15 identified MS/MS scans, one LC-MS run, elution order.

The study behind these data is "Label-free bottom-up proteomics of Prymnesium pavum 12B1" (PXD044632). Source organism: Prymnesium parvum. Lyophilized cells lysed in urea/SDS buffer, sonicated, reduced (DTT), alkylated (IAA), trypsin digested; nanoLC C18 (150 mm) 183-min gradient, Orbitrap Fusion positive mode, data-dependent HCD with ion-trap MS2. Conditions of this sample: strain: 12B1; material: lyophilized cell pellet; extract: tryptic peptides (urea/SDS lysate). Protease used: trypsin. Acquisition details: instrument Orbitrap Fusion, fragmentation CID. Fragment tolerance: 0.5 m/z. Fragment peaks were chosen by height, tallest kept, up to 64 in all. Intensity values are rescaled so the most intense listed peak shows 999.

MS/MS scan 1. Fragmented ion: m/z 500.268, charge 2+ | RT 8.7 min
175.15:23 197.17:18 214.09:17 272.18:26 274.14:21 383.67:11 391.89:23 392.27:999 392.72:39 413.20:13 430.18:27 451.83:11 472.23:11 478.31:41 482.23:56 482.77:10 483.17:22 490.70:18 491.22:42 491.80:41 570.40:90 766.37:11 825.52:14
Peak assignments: 175.15 y1; 570.40 y5; 392.27 y7^2; 274.14 b3; 430.18 b4; 825.52 b8; 413.20 b4-NH3; 491.22 precursor-H2O^2
Peptide matches:
  TDGRPLNAR	very high
Calculated monoisotopic mass: 998.5257 Da
Residues the ladder does not order: T1-D2, P5-A8

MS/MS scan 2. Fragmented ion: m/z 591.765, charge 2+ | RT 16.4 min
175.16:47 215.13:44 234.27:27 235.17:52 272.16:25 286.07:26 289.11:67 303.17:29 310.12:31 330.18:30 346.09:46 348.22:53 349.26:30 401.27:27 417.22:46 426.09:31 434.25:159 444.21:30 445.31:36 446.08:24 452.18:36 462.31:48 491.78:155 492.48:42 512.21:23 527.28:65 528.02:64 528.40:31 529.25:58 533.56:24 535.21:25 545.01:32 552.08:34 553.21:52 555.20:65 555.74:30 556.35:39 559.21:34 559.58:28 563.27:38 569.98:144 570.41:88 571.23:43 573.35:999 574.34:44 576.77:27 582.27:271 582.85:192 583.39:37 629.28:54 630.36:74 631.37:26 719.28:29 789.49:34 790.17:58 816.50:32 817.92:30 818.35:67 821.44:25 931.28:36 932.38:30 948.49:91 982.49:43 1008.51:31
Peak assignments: 719.28 y6; 948.49 y9; 235.17 b2; 821.44 b8; 573.35 y5-NH3; 582.85 precursor-H2O^2; 574.34 y5-NH3 M+1
Peptide matches:
  SM[+15.9949]SAAEVENTK	high
Calculated monoisotopic mass: 1181.5234 Da
Residues the ladder does not order: S1-M2, S3-A5, E6-E8, N9-K11

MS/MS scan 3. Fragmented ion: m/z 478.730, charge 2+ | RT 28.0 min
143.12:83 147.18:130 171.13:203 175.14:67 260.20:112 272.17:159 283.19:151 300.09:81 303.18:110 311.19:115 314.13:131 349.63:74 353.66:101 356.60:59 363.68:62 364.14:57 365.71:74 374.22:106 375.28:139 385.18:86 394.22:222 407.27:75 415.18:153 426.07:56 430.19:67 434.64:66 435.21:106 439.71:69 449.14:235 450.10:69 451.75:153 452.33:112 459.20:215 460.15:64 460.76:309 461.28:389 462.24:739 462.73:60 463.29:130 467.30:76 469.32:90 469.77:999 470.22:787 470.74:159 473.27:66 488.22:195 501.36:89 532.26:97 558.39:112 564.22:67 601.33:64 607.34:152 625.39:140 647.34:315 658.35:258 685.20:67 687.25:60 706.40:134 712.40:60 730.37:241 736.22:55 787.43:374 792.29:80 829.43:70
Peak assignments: 147.18 y1; 260.20 y2; 375.28 y3; 462.24 y4; 625.39 y5; 363.68 y6^2; 607.34 y5-H2O; 314.13 b3-H2O; 564.22 b5-H2O; 792.29 b7-H2O; 467.30 a4; 469.77 precursor-H2O^2
Peptide matches:
  ETTYSDIK	very high
Calculated monoisotopic mass: 955.4498 Da
Residues the ladder does not order: E1-T2

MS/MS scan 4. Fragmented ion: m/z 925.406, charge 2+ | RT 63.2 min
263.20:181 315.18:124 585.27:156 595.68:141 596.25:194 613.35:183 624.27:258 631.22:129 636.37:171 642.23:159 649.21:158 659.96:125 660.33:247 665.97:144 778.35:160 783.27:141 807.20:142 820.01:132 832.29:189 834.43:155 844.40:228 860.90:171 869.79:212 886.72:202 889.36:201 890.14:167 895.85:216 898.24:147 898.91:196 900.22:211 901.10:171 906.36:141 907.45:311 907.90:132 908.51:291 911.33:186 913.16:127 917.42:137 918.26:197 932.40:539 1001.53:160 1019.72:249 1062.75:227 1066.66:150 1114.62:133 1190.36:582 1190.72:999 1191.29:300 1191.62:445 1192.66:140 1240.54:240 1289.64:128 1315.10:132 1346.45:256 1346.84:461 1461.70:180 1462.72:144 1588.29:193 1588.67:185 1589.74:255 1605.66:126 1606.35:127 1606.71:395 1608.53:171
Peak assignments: 932.40 y8; 1190.72 y10; 1289.64 y11; 1346.84 y12; 1461.70 y13; 660.33 b7; 918.26 b9; 1606.71 b15; 642.23 b7-H2O; 1001.53 b10-H2O; 1588.67 b15-H2O; 1462.72 y13 M+1
Peptide matches:
  TTDADGVEETEEESIPK	high
Calculated monoisotopic mass: 1848.8113 Da
Residues the ladder does not order: T1-A4, T10-I15, P16-K17

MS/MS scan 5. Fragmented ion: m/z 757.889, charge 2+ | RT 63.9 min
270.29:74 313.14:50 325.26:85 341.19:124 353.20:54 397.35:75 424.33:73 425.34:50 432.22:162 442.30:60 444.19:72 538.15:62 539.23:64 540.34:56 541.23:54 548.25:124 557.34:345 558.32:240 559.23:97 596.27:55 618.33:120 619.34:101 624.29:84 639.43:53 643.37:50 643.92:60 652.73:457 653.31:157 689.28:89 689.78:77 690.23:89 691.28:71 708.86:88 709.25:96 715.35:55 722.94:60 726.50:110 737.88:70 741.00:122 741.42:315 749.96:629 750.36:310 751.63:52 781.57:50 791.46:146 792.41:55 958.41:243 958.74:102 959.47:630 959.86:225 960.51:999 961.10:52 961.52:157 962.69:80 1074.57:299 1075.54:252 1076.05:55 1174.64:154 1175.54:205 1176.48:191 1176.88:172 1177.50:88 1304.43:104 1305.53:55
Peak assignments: 432.22 y4; 618.33 y6; 689.28 y7; 958.41 y10; 1174.64 y12; 708.86 y15^2; 341.19 b4; 442.30 b5; 557.34 b6; 424.33 b5-H2O; 539.23 b6-H2O; 313.14 a4
Peptide matches:
  VLGATDPATAADGSLR	high
Calculated monoisotopic mass: 1513.7736 Da
Residues the ladder does not order: L2-A4, P7-T9, A11-D12, G13-R16

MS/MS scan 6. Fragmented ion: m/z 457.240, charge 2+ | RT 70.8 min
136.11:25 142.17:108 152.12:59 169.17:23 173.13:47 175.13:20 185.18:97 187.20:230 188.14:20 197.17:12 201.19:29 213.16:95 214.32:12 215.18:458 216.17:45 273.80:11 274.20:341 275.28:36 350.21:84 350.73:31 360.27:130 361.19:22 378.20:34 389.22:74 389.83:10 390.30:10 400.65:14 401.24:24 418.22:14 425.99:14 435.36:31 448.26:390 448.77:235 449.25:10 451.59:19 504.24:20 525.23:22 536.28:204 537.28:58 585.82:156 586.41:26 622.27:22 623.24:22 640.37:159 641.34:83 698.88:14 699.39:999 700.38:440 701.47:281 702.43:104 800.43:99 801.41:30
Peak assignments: 175.13 y1; 274.20 y2; 389.22 y3; 536.28 y4; 699.39 y5; 800.43 y6; 215.18 b2; 378.20 b3; 525.23 b4; 640.37 b5; 197.17 b2-H2O; 360.27 b3-H2O; 622.27 b5-H2O; 187.20 a2; 350.21 a3; 448.26 precursor-H2O^2; 136.11 imm. Y; 537.28 y4 M+1; 641.34 b5 M+1; 700.38 y5 M+1; 801.41 y6 M+1
Peptide matches:
  LTYFDVR	very high
Calculated monoisotopic mass: 912.4705 Da
Residues the ladder does not order: none

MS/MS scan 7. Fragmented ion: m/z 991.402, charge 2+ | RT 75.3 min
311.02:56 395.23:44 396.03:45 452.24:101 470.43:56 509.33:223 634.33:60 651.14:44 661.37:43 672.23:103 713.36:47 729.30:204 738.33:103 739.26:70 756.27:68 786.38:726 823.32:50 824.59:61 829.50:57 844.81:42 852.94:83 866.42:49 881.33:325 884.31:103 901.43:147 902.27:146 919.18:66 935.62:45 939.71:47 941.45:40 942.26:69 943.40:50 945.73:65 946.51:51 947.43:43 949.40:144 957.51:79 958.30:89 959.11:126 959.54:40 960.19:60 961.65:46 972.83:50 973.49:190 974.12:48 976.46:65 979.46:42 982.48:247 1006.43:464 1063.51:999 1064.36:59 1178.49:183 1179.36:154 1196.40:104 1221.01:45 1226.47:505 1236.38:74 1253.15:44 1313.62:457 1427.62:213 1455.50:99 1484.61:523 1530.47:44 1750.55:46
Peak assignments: 395.23 y3; 452.24 y4; 509.33 y5; 672.23 y6; 729.30 y7; 786.38 y8; 949.40 y9; 1006.43 y10; 1063.51 y11; 1226.47 y12; 1313.62 y13; 1427.62 y14; 1484.61 y15; 824.59 y16^2; 852.94 y17^2; 881.33 y18^2; 756.27 b8; 976.46 b10; 1196.40 b12; 1530.47 b16; 1750.55 b18; 651.14 b7-H2O; 738.33 b8-H2O; 901.43 b9-H2O; 958.30 b10-H2O; 1178.49 b12-H2O; 1236.38 b13-NH3; 1455.50 b15-H2O; 982.48 precursor-H2O^2; 1064.36 y11 M+1; 1179.36 b12-H2O M+1
Peptide matches:
  GYGGYGNSYGGYGGYGGYGR	very high
Calculated monoisotopic mass: 1980.8027 Da
Residues the ladder does not order: G1-Y2, G19-R20

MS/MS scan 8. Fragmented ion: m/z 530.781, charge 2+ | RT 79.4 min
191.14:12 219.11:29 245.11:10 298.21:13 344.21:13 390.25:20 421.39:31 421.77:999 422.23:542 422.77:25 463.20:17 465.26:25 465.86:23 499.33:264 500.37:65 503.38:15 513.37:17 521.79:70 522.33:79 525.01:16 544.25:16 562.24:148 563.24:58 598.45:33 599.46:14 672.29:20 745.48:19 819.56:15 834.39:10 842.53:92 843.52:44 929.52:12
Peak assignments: 499.33 y4; 598.45 y5; 842.53 y7; 421.77 y7^2; 465.26 y8^2; 219.11 b2; 463.20 b4; 562.24 b5; 544.25 b5-H2O; 191.14 a2; 521.79 precursor-H2O^2; 500.37 y4 M+1; 563.24 b5 M+1; 599.46 y5 M+1; 843.52 y7 M+1
Peptide matches:
  MSPFVPNLR	very high
Calculated monoisotopic mass: 1059.5535 Da
Residues the ladder does not order: P3-F4, P6-R9

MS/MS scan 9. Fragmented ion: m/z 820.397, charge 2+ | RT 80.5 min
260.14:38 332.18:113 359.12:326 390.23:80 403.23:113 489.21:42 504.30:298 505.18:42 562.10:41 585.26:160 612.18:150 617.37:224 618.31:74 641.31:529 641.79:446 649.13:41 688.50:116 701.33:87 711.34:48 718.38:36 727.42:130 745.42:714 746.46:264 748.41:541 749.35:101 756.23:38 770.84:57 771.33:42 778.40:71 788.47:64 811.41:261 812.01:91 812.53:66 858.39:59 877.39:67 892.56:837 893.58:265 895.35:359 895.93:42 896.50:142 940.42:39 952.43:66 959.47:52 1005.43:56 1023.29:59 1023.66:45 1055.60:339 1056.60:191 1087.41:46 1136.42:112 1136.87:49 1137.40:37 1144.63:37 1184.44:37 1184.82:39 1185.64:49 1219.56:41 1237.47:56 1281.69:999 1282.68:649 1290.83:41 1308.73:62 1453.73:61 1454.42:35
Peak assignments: 332.18 y3; 403.23 y4; 504.30 y5; 617.37 y6; 688.50 y7; 745.42 y8; 892.56 y9; 1055.60 y10; 1281.69 y12; 641.31 y12^2; 1453.73 y14; 770.84 y15^2; 359.12 b4; 585.26 b6; 748.41 b7; 895.35 b8; 952.43 b9; 1136.42 b11; 1237.47 b12; 1308.73 b13; 718.38 y14-H2O^2; 877.39 b8-H2O; 1005.43 b10-H2O; 1219.56 b12-H2O; 727.42 y8-H2O or y14^2; 811.41 precursor-H2O^2; 505.18 y5 M+1; 618.31 y6 M+1; 746.46 y8 M+1; 749.35 b7 M+1; 893.58 y9 M+1; 1056.60 y10 M+1; 1282.68 y12 M+1
Peptide matches:
  VSGDPEYFGALTAGQK	very high
Calculated monoisotopic mass: 1638.7890 Da
Residues the ladder does not order: G3-D4, P5-E6, G14-K16

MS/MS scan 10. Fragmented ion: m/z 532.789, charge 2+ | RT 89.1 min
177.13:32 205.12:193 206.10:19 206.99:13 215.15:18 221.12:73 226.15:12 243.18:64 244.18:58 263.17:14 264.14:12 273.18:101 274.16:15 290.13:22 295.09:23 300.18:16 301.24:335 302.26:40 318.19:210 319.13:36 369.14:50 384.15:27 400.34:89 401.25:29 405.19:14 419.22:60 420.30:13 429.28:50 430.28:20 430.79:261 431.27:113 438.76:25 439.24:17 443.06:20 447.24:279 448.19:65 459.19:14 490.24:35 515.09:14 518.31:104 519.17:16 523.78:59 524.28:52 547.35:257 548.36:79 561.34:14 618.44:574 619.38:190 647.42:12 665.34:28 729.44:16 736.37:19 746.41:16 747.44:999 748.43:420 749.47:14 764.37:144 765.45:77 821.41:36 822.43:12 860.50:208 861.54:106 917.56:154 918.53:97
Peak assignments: 244.18 y2; 301.24 y3; 400.34 y4; 547.35 y5; 618.44 y6; 747.44 y7; 860.50 y8; 430.79 y8^2; 917.56 y9; 205.12 b2; 318.19 b3; 447.24 b4; 518.31 b5; 665.34 b6; 764.37 b7; 821.41 b8; 918.53 b9; 429.28 b4-H2O; 177.13 a2; 290.13 a3; 419.22 a4; 490.24 a5; 523.78 precursor-H2O^2; 401.25 y4 M+1; 430.28 b4-H2O M+1; 448.19 b4 M+1; 519.17 b5 M+1; 548.36 y5 M+1; 619.38 y6 M+1; 748.43 y7 M+1; 765.45 b7 M+1; 822.43 b8 M+1; 861.54 y8 M+1
Peptide matches:
  FGIEAFVGPK	very high
Calculated monoisotopic mass: 1063.5702 Da
Residues the ladder does not order: none

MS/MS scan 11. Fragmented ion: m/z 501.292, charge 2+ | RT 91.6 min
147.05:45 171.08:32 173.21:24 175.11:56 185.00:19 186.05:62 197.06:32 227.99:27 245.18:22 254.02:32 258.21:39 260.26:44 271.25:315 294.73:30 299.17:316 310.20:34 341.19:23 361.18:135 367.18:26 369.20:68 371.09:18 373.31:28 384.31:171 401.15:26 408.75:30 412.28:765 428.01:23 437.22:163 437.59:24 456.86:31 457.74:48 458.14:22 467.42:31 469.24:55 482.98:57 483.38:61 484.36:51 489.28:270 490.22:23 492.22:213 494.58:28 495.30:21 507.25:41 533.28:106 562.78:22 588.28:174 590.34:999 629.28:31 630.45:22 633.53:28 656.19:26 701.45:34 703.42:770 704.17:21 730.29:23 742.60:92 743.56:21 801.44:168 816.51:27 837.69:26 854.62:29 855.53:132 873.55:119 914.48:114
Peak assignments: 147.05 y1; 260.26 y2; 373.31 y3; 533.28 y4; 590.34 y5; 703.42 y6; 816.51 y7; 408.75 y7^2; 873.55 y8; 437.22 y8^2; 186.05 b3; 299.17 b4; 412.28 b5; 469.24 b6; 629.28 b7; 855.53 b9; 271.25 a4; 384.31 a5; 492.22 precursor-H2O^2
Peptide matches:
  GAGLLGC[+57.0215]ILK	very high
Calculated monoisotopic mass: 1000.5739 Da
Residues the ladder does not order: G1-A2

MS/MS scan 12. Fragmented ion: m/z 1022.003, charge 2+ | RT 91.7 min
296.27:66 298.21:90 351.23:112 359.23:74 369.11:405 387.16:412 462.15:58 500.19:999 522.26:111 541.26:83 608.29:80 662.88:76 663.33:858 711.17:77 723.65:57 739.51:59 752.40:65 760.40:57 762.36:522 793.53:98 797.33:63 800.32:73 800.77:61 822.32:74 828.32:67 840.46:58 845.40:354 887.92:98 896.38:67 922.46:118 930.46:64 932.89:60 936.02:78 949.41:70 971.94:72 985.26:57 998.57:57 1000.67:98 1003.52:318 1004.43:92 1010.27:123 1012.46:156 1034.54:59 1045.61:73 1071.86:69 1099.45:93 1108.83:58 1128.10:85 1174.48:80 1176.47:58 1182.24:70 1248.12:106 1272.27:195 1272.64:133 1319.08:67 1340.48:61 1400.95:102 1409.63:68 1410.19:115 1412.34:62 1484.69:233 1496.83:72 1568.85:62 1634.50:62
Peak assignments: 845.40 y7; 1045.61 y9; 1174.48 y10; 1484.69 y12; 359.23 b4; 998.57 b9; 828.32 y7-NH3; 541.26 b6-H2O
Peptide matches:
  VSATSIYFESLPYHVDSK	high
Calculated monoisotopic mass: 2041.9997 Da
Residues the ladder does not order: V1-T4, S5-I6, Y7-F8, S10-L11, P12-K18

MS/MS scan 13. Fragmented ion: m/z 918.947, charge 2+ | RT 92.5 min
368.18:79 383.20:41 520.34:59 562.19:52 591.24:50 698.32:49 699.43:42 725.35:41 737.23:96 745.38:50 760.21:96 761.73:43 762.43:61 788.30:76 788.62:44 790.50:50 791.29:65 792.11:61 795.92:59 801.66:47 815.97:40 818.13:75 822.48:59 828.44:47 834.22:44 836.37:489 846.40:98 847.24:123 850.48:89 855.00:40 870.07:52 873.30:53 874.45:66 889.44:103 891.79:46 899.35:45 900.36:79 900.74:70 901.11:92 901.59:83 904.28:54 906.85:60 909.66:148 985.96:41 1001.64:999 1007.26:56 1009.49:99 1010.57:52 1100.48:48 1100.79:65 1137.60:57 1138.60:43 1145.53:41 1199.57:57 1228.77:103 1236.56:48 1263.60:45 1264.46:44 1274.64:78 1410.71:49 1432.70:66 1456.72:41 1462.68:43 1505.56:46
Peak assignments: 1001.64 y9; 1100.79 y10; 1228.77 y11; 737.23 b6; 836.37 b7; 591.24 b5-H2O; 1432.70 b13-H2O; 909.66 precursor-H2O^2
Peptide matches:
  DQDSYQVPESTLSVLR	high
Calculated monoisotopic mass: 1835.8901 Da
Residues the ladder does not order: D1-Y5, P8-R16

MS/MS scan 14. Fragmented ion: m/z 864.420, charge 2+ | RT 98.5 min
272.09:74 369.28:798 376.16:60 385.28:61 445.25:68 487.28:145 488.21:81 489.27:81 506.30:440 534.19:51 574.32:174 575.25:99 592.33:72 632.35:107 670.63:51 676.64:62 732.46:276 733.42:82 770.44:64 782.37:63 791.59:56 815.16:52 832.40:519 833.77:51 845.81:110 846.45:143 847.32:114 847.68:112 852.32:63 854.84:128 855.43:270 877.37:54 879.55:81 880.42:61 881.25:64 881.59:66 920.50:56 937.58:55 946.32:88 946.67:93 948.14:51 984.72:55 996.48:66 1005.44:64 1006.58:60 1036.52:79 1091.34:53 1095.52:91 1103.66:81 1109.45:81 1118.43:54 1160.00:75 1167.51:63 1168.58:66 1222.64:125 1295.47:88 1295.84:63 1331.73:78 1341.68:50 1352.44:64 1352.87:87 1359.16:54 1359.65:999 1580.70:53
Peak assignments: 272.09 y2; 369.28 y3; 506.30 y4; 732.46 y6; 946.67 y8; 1118.43 y10; 1352.87 y12; 376.16 b3; 782.37 b7; 881.59 b8; 996.48 b9; 1109.45 b10; 1222.64 b11; 1359.65 b12; 1580.70 y14-H2O; 445.25 b4-H2O; 592.33 b5-H2O; 1341.68 b12-H2O; 1331.73 a12; 855.43 precursor-H2O^2; 733.42 y6 M+1
Peptide matches:
  [+42.0106]-SFVSM[+15.9949]GDVDLLHPPR	very high
Calculated monoisotopic mass: 1726.8349 Da
Residues the ladder does not order: S1-V3, S4-M5, G6-D7, P14-R15

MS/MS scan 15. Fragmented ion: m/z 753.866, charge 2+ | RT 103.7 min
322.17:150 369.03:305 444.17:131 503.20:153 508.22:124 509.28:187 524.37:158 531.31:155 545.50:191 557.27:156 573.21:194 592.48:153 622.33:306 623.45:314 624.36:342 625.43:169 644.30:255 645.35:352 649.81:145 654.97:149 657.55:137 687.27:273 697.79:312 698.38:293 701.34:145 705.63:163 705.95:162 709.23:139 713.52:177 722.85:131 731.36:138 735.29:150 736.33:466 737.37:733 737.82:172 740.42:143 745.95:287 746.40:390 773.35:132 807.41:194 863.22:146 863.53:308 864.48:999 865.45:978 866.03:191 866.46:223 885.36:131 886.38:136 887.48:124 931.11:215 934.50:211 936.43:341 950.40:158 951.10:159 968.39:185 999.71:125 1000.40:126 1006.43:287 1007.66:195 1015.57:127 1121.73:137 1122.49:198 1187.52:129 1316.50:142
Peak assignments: 322.17 y2; 508.22 y3; 622.33 y4; 735.29 y5; 863.53 y7; 934.50 y8; 697.79 y13^2; 573.21 b6; 644.30 b7; 701.34 b8; 885.36 b10
Peptide matches:
  ISGEDAAGALNWFR	very high
Calculated monoisotopic mass: 1505.7263 Da
Residues the ladder does not order: S2-A6, F13-R14